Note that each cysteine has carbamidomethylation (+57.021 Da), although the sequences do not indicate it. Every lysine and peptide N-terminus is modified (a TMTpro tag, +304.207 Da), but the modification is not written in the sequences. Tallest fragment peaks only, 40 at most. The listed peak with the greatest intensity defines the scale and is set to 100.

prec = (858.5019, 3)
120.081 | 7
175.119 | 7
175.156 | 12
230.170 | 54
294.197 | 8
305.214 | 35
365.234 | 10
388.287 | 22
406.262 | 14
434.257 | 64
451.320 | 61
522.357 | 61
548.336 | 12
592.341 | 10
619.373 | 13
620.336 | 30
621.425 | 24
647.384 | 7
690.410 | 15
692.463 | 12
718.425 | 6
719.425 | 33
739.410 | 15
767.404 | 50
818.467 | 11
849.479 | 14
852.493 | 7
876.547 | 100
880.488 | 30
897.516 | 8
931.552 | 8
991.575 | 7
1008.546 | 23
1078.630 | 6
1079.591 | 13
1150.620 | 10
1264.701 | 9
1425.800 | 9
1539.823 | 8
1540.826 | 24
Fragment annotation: y1 451.320, y2 522.357, y3 621.425, y4 692.463, y6 876.547, y7 991.575, b1 434.257, b2 620.336, b3 767.404, b4 880.488, b5 1008.546, b6 1079.591, b7 1150.620, b9^2 849.479, a1 406.262, a2 592.341, a3 739.410, parent-18^3 852.493, int KD 548.336, int AKD 619.373, int AAKD 690.410, immonium F 120.081, whole tag 305.214
Rank 1: EWFLQAAKDPSAVAK (99%)
Calculated mass: 2572.4835 Da | Mass error: +0.1 ppm | Share of listed intensity explained: 72% | Backbone bonds with an ion: 13 of 14 | Protein: Glucose-6-phosphate isomerase (Gpi, Q6P6V0) | Protein positions: 227-241 | Precursor neutral mass: 2572.484 Da

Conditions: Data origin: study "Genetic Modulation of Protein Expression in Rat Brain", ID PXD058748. Species of origin: Rattus norvegicus. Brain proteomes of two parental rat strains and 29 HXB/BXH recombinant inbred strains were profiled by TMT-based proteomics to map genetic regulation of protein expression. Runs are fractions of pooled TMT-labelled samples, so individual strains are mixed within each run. The sample: material: whole brain. The proteins were cleaved with trypsin. Acquisition details: instrument Orbitrap Fusion, fragmentation HCD.